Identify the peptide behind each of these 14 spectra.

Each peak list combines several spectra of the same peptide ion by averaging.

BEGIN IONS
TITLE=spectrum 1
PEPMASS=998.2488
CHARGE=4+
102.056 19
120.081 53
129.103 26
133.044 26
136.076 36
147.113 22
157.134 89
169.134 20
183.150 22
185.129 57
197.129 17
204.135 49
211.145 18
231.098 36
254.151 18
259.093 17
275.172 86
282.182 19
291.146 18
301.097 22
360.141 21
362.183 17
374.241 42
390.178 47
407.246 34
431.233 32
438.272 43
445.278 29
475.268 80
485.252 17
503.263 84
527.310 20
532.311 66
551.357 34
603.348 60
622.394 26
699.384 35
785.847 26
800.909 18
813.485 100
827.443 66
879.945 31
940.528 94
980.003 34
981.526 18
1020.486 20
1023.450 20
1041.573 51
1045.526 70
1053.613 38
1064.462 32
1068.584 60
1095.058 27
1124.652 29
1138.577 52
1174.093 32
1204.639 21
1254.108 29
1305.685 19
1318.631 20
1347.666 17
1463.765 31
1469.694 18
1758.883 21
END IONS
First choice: ALGGGFPVGALLATEEC[+57.0215]ASVMTVGTHGTTYGGNPLASAVAGK
ID confidence: near certain, 99%
Stretches of unproven order: A1-L2, G3-F6, P7-V8, G9-A10, T14-E15, T22-V23, G24-T25, G27-T28, G31-N33, P34-L35
Ions assigned: immonium E = 102.056, immonium F = 120.081, y1-H2O = 129.103, immonium C(cam) = 133.044, immonium Y = 136.076, y1 = 147.113, a2 = 157.134, PV-CO internal = 169.134, PL-CO internal = 183.150, b2 = 185.129, PV internal = 197.129, y2 = 204.135, PL internal = 211.145, TE internal = 231.098, PVG internal = 254.151, EE internal = 259.093, y3 = 275.172, PLA internal = 282.182, TEE internal = 360.141, y4 = 374.241, y9(2+) = 407.246, VMTV internal = 431.233, PVGAL internal = 438.272, y5 = 445.278, a6 = 475.268, b6-H2O = 485.252, b6 = 503.263, y6 = 532.311, PVGALL internal = 551.357, y7 = 603.348, b8 = 699.384, y17(2+) = 800.909, y9 = 813.485, b10 = 827.443, y19(2+) = 879.945, b11 = 940.528, y21(2+) = 980.003, y12 = 1041.573, y22(2+) = 1045.526, b12 = 1053.613, y23(2+) = 1095.058, b13 = 1124.652, y24(2+) = 1138.577, y25(2+) = 1174.093, y13 = 1204.639, y26(2+) = 1254.108, y14 = 1305.685, y27(2+) = 1318.631, y16 = 1463.765, y19 = 1758.883

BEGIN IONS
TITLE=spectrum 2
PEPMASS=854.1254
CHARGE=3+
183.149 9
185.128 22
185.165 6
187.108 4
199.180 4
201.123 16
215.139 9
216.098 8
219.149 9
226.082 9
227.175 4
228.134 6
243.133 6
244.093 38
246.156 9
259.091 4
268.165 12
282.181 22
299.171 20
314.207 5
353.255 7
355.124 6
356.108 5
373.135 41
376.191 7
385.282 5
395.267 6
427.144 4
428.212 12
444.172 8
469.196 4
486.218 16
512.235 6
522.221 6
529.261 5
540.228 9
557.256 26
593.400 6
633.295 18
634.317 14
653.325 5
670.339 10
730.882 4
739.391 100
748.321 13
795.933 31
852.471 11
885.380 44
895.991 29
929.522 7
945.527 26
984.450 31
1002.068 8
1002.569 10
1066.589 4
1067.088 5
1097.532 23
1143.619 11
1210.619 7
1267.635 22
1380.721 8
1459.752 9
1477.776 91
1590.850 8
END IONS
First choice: AIN[+0.9840]EEIVSLLPLGLLVHDQESNR
ID confidence: near certain, 99%
Protein match: Phosphotransferase RcsD (rcsD, P39838)
Location: 355-377
Taxon: Escherichia coli
Stretches of unproven order: A1-I2, N3-E4, Q19-E20, S21-R23
Ions assigned: b2 = 185.128, VS internal = 187.108, LL-CO internal = 199.180, SL internal = 201.123, EI-CO internal = 215.139, DQ-CO internal = 216.098, LL internal = 227.175, EI internal = 243.133, DQ internal = 244.093, EE internal = 259.091, PLG internal = 268.165, SLL internal = 314.207, DQE-H2O internal = 355.124, DQE internal = 373.135, y3 = 376.191, b5-H2O = 540.228, PLGLLV internal = 593.400, y5 = 633.295, y11(2+) = 634.317, y13-NH3(2+) = 730.882, y13(2+) = 739.391, y6 = 748.321, y14(2+) = 795.933, y15(2+) = 852.471, y7 = 885.380, y16(2+) = 895.991, y17(2+) = 945.527, y8 = 984.450, y18(2+) = 1002.068, y18(2+) iso1 = 1002.569, y19(2+) = 1066.589, y19(2+) iso1 = 1067.088, y9 = 1097.532, y10 = 1210.619, y11 = 1267.635, y12 = 1380.721, y13-H2O = 1459.752, y13 = 1477.776, y14 = 1590.850

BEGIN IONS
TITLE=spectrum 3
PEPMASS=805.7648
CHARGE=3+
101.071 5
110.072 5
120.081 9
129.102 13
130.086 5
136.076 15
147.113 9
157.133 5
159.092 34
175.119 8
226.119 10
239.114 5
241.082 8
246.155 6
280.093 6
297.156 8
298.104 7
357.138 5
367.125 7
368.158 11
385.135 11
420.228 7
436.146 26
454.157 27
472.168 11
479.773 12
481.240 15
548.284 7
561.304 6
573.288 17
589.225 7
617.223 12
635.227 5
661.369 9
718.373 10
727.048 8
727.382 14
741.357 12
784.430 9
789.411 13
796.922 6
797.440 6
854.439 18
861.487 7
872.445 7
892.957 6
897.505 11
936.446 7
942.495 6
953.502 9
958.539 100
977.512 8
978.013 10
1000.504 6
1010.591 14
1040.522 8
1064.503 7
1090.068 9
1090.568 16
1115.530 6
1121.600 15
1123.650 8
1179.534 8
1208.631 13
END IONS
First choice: ALLDKQDILLLDGAM[+15.9949]ATELEAR
ID confidence: very likely, 90%
Protein match: Homocysteine S-methyltransferase (mmuM, Q47690)
Location: 9-30
Taxon: Escherichia coli
Stretches of unproven order: A1-D7, G13-A14, T17-E20
Ions assigned: immonium Q = 101.071, a2 = 157.133, y1 = 175.119, y2 = 246.155, y6 = 718.373, b7 = 784.430, y7 = 789.411, y8-CH4SO = 872.445, b8 = 897.505, y8 = 936.446, y10-CH4SO = 1000.504, b9 = 1010.591, y10 = 1064.503, y11-CH4SO = 1115.530, y11 = 1179.534

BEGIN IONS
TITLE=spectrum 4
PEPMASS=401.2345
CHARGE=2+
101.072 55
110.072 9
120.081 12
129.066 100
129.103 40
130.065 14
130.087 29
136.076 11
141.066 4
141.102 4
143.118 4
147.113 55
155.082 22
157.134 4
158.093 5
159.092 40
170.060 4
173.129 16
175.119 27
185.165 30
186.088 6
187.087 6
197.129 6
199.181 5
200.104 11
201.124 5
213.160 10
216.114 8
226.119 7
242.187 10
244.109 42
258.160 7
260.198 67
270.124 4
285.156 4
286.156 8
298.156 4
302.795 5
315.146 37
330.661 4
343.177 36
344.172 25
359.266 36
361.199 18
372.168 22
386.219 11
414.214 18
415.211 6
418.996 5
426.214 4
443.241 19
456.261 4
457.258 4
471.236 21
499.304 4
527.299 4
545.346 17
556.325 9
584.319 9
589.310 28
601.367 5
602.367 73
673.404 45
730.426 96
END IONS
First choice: AGAGWVLK
ID confidence: near certain, 99%
Stretches of unproven order: none
Ions assigned: a2 = 101.072, b2 = 129.066, y1-H2O = 129.103, y1-NH3 = 130.087, y1 = 147.113, immonium W = 159.092, VL-CO internal = 185.165, GAG internal = 186.088, b3 = 200.104, VL internal = 213.160, GW-CO internal = 216.114, y2-H2O = 242.187, GW internal = 244.109, WV-CO internal = 258.160, y2 = 260.198, WV internal = 286.156, AGW internal = 315.146, GWV internal = 343.177, y3 = 359.266, GAGW internal = 372.168, AGWV internal = 414.214, AGWV internal iso1 = 415.211, GWVL internal = 456.261, y4 = 545.346, y5 = 602.367, y6 = 673.404, y7 = 730.426

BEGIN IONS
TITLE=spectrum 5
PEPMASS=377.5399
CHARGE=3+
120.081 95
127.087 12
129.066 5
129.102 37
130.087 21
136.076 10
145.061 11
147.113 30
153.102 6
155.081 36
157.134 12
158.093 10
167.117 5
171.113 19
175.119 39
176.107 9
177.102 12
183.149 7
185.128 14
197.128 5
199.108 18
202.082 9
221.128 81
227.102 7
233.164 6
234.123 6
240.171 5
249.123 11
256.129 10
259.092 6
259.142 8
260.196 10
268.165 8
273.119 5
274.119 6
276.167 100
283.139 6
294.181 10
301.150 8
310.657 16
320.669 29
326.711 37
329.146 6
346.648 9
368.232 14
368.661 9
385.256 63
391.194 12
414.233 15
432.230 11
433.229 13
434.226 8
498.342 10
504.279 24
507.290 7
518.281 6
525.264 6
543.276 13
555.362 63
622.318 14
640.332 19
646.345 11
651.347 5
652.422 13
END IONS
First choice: ALSGGVGAEELK
ID confidence: very likely, 90%
Protein match: Dye-decolorizing peroxidase YfeX (yfeX, P76536)
Location: 66-77
Taxon: Escherichia coli
Stretches of unproven order: A1-L2, S3-V6, G7-A8
Ions assigned: y1-H2O = 129.102, y1-NH3 = 130.087, y1 = 147.113, a2 = 157.134, b2-H2O = 167.117, b2 = 185.128, y2 = 260.196, y4 = 518.281, y6 = 646.345

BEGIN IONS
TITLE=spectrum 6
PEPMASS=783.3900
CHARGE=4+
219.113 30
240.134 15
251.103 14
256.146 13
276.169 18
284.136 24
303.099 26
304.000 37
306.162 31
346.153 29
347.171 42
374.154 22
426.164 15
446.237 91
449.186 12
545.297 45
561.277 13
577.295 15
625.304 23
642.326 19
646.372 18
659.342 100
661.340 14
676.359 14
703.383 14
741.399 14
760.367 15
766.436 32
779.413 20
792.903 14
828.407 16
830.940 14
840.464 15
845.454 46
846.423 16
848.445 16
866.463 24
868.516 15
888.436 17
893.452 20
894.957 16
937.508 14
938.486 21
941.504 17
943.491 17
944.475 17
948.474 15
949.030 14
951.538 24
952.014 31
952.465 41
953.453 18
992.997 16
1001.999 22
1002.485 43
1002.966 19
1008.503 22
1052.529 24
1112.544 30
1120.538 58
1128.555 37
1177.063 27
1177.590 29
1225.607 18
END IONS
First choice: AFTTDELISHFQLRDEVPWWNVVGDR
ID confidence: very likely, 90%
Protein match: Outer membrane protein assembly factor BamA (bamA, P0A940)
Location: 187-212
Taxon: Escherichia coli
Stretches of unproven order: A1-F2, T3-L7, S9-H10, F11-E16, P18-W20, G24-R26
Ions assigned: b2 = 219.113, PW-CO internal = 256.146, PW internal = 284.136, y3 = 347.171, y4 = 446.237, y5 = 545.297, y6-NH3 = 642.326, y6 = 659.342, b7-H2O = 760.367, y7-NH3 = 828.407, b16(2+) = 952.465, b17-H2O(2+) = 992.997, b17(2+) = 1001.999, b17(2+) iso1 = 1002.485, y16(2+) = 1008.503, y18(2+) = 1120.538, y9 = 1128.555, y19(2+) = 1177.063

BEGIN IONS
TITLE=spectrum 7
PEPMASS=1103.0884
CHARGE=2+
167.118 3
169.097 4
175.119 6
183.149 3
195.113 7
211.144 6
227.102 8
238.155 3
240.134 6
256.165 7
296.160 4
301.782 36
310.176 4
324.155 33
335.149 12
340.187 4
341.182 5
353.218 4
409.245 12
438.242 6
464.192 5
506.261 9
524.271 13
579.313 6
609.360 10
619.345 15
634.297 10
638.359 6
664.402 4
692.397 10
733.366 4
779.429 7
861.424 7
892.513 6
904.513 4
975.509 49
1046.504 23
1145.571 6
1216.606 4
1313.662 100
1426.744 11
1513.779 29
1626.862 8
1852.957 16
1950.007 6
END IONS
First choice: AALPPEISLPAVGQGAVGIEC[+57.0215]R
ID confidence: near certain, 99%
Protein match: Porphobilinogen deaminase (hemC, P06983)
Location: 185-206
Taxon: Escherichia coli
Stretches of unproven order: A1-L3, P5-E6, G13-Q14, G15-A16, G18-I19
Ions assigned: PP-CO internal = 167.118, PA internal = 169.097, y1 = 175.119, LP-CO internal = 183.149, PP internal = 195.113, LP internal = 211.144, PE internal = 227.102, b3-H2O = 238.155, b3 = 256.165, PPE internal = 324.155, y2 = 335.149, PEI internal = 340.187, b4 = 353.218, y3 = 464.192, PPEIS internal = 524.271, b6 = 579.313, y5 = 634.297, a7 = 664.402, b7 = 692.397, y6 = 733.366, b8 = 779.429, y8 = 861.424, b9 = 892.513, y19(2+) = 975.509, y10 = 1046.504, y11 = 1145.571, y12 = 1216.606, y13 = 1313.662, y14 = 1426.744, y15 = 1513.779, y16 = 1626.862, y18 = 1852.957, y19 = 1950.007

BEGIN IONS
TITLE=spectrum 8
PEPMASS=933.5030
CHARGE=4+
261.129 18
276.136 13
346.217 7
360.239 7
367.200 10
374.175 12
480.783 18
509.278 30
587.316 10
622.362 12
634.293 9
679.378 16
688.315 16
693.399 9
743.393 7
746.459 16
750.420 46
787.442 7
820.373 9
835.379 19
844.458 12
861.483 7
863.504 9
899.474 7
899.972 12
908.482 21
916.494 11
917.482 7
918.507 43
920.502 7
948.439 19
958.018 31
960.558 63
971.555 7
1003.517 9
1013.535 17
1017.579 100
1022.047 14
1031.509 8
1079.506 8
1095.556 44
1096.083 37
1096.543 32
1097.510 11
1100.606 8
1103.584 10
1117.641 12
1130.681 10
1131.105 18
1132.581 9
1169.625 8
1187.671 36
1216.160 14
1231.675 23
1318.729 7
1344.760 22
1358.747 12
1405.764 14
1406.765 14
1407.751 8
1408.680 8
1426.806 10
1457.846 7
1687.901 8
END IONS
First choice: ALPVLDKYAESIGLAFQVQDDILDVVGDTATLGKR
ID confidence: near certain, 99%
Protein match: Farnesyl diphosphate synthase (ispA, P22939)
Location: 204-238
Taxon: Escherichia coli
Stretches of unproven order: A1-A9, S11-I12, A15-F16, D24-V25, T29-L32, G33-R35
Ions assigned: FQ internal = 276.136, y3 = 360.239, b13(2+) = 679.378, y7 = 746.459, y16(2+) = 844.458, y8 = 861.483, y17-H2O(2+) = 899.474, y17-H2O(2+) iso1 = 899.972, y17(2+) = 908.482, y9 = 918.507, y18(2+) = 958.018, b9 = 971.555, y10 = 1017.579, y19(2+) = 1022.047, b10 = 1100.606, y21(2+) = 1131.105, b11-H2O = 1169.625, y23(2+) = 1216.160, y12 = 1231.675, y13 = 1344.760, y27-NH3(2+) = 1407.751, y14 = 1457.846, y16 = 1687.901

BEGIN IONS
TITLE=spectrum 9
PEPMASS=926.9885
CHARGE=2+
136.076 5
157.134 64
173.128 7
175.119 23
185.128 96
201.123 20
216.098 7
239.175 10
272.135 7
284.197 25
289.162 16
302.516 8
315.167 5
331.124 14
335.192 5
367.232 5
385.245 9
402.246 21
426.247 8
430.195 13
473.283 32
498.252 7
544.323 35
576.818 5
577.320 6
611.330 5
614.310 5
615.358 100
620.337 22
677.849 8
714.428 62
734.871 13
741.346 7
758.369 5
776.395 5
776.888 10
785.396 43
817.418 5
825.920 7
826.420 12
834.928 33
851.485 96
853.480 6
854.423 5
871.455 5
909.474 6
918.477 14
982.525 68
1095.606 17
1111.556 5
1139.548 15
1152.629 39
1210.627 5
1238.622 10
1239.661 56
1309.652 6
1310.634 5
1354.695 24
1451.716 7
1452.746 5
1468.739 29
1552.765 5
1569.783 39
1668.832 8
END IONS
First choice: AIVTNDSGLMHVAAALNR
ID confidence: near certain, 99%
Protein match: Lipopolysaccharide heptosyltransferase 2 (waaF, P37692)
Location: 264-281
Taxon: Escherichia coli
Stretches of unproven order: A1-I2
Ions assigned: a2 = 157.134, VT-CO internal = 173.128, y1 = 175.119, b2 = 185.128, VT internal = 201.123, TN internal = 216.098, y2-NH3 = 272.135, b3 = 284.197, y2 = 289.162, VTN internal = 315.167, TND internal = 331.124, b4-H2O = 367.232, b4 = 385.245, y3 = 402.246, VTND internal = 430.195, y4 = 473.283, y5 = 544.323, y11(2+) = 576.818, y11(2+) iso1 = 577.320, y12-H2O(2+) = 611.330, b6 = 614.310, y6 = 615.358, y12(2+) = 620.337, y13(2+) = 677.849, y7 = 714.428, y14(2+) = 734.871, b8-NH3 = 741.346, b8 = 758.369, y15-H2O(2+) = 776.395, y15-NH3(2+) = 776.888, y15(2+) = 785.396, y16-H2O(2+) = 825.920, y16-NH3(2+) = 826.420, y16(2+) = 834.928, y8 = 851.485, b9-NH3 = 854.423, b9 = 871.455, p-NH3(2+) = 918.477, y9 = 982.525, y10 = 1095.606, a11 = 1111.556, b11 = 1139.548, y11 = 1152.629, a12 = 1210.627, b12 = 1238.622, y12 = 1239.661, b13 = 1309.652, b13 iso1 = 1310.634, y13 = 1354.695, y14 = 1468.739, y15-NH3 = 1552.765, y15 = 1569.783

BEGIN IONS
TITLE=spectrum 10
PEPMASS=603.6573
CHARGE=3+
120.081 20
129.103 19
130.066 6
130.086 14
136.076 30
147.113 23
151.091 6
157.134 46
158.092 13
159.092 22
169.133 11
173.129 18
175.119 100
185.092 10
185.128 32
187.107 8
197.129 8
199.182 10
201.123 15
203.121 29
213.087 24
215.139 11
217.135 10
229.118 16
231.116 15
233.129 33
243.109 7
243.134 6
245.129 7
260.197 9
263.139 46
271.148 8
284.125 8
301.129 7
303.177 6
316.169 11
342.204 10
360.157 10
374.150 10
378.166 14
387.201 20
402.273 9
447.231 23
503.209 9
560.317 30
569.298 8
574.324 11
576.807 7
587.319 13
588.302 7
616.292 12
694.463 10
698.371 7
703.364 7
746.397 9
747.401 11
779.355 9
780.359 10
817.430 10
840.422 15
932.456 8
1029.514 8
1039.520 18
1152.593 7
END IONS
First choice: ALMVELLAQHEGDAALK
ID confidence: near certain, 99%
Protein match: Periplasmic trehalase (treA, P13482)
Location: 212-228
Taxon: Escherichia coli
Stretches of unproven order: A1-L2, V4-L6, A8-Q9, G12-D13
Ions assigned: y1-H2O = 129.103, y1-NH3 = 130.086, y1 = 147.113, a2 = 157.134, b2 = 185.128, y2 = 260.197, b3 = 316.169, VEL internal = 342.204, MVE internal = 360.157, y4 = 402.273, y6 = 574.324, y11(2+) = 576.807, y7 = 703.364, y14(2+) = 747.401, y8 = 840.422, y10 = 1039.520, y11 = 1152.593

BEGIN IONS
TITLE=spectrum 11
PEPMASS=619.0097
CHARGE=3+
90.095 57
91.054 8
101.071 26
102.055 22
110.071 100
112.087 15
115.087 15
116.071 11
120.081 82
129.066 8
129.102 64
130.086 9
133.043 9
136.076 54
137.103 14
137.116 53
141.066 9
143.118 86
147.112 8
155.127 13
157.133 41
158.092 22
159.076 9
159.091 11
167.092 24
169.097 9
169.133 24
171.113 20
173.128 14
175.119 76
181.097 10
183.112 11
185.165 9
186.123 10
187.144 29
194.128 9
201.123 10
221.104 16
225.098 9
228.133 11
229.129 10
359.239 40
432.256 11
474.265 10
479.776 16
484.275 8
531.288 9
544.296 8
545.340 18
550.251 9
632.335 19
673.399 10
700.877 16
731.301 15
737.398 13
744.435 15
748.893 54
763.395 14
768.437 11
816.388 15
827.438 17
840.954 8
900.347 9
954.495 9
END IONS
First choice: AINRALEEGIRTGDLAR
ID confidence: near certain, 99%
Protein match: 3-isopropylmalate dehydrogenase (leuB, P30125)
Location: 325-341
Taxon: Escherichia coli
Stretches of unproven order: A1-R4, A5-E7, I10-R11, L15-A16
Ions assigned: immonium E = 102.055, immonium R-NH3 = 112.087, a2 = 157.133, y1-NH3 = 158.092, y1 = 175.119, y2-NH3 = 229.129, y3 = 359.239, y4 = 474.265, y9(2+) = 479.776, y5 = 531.288, y10(2+) = 544.296, y6 = 632.335, y13(2+) = 700.877, b14(2+) = 748.893, b7 = 768.437, y15-NH3(2+) = 827.438, b16(2+) = 840.954, b9 = 954.495

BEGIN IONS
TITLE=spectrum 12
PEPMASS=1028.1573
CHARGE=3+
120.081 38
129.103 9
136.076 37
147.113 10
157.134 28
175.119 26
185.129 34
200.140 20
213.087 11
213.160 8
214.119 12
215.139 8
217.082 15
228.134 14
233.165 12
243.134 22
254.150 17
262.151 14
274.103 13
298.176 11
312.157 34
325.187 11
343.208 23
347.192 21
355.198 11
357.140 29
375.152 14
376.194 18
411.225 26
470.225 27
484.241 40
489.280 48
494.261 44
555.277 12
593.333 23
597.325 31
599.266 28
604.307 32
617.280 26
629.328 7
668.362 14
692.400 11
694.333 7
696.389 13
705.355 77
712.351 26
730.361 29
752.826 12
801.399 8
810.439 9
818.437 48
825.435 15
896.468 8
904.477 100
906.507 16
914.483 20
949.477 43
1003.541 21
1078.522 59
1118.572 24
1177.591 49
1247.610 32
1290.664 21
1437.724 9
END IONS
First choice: AGSNPAAFHAEDGSGYLFLVEMLTDLNSR
ID confidence: very likely, 90%
Protein match: Aminopeptidase N (pepN, P04825)
Location: 790-818
Taxon: Escherichia coli
Stretches of unproven order: A1-F18
Ions assigned: immonium F = 120.081, immonium Y = 136.076, y1 = 175.119, y2 = 262.151, y3 = 376.194, y4 = 489.280, y5 = 604.307, y6 = 705.355, y7 = 818.437, y8 = 949.477, y9 = 1078.522, y10 = 1177.591, y11 = 1290.664

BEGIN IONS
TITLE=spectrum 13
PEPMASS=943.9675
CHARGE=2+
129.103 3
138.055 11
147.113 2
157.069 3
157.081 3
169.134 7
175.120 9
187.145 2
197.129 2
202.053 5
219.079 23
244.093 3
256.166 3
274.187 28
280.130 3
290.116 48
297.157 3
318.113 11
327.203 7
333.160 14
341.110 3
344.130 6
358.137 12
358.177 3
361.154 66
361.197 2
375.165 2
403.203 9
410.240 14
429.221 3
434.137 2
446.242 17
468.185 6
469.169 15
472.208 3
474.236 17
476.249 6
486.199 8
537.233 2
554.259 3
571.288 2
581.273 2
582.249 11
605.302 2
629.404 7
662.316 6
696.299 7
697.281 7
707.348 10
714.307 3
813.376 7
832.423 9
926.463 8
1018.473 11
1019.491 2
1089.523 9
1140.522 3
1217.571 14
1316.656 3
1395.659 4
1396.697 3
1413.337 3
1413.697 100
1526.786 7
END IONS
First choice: AM[+15.9949]AAIPVGAAGEGIGESDVR
ID confidence: near certain, 99%
Protein match: Regulator of ribonuclease activity A (rraA, P0A8R0)
Location: 111-130
Taxon: Escherichia coli
Stretches of unproven order: A1-M2, G8-A9, G13-I14, S17-D18
Ions assigned: PV-CO internal = 169.134, y1 = 175.120, PV internal = 197.129, b2 = 219.079, GEG internal = 244.093, AAI internal = 256.166, y2 = 274.187, b3 = 290.116, b4-CH4SO = 297.157, a4 = 333.160, b4 = 361.154, M[+15.9949]AAI internal = 403.203, b5-CH4SO = 410.240, a5 = 446.242, b5 = 474.236, y4 = 476.249, b6 = 571.288, y5 = 605.302, y6 = 662.316, y15(2+) = 707.348, y8 = 832.423, b11 = 926.463, y10 = 1018.473, y10 iso1 = 1019.491, y11 = 1089.523, y13 = 1217.571, y14 = 1316.656, y15-H2O = 1395.659, y15-NH3 = 1396.697, y15 = 1413.697, y16 = 1526.786

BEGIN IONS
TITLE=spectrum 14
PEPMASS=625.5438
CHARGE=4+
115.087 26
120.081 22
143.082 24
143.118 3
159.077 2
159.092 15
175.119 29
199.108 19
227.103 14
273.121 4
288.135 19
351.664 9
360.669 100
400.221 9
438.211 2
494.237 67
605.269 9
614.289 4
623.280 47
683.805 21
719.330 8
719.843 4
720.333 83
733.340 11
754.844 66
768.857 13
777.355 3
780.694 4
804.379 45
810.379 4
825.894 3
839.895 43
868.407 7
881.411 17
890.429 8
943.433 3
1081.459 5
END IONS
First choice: AADGLWEEHRVEDVATPEGFDR
ID confidence: very likely, 90%
Protein match: NAD-dependent protein deacylase (cobB, P75960)
Location: 62-83
Taxon: Escherichia coli
Stretches of unproven order: D3-W6, E7-D13, G19-D21
Ions assigned: a2 = 115.087, immonium F = 120.081, b2 = 143.082, immonium W = 159.092, y1 = 175.119, TP internal = 199.108, PE internal = 227.103, y2-NH3 = 273.121, y6-H2O(2+) = 351.664, y6(2+) = 360.669, y4 = 494.237, y5-H2O = 605.269, b6 = 614.289, y5 = 623.280, y6 = 720.333, b13(2+) = 754.844, b14(2+) = 804.379, b15(2+) = 839.895, b16-H2O(2+) = 881.411, y16(2+) = 943.433

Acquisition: In terms of species, the sample is from Escherichia coli. Precursor fragmentation: HCD.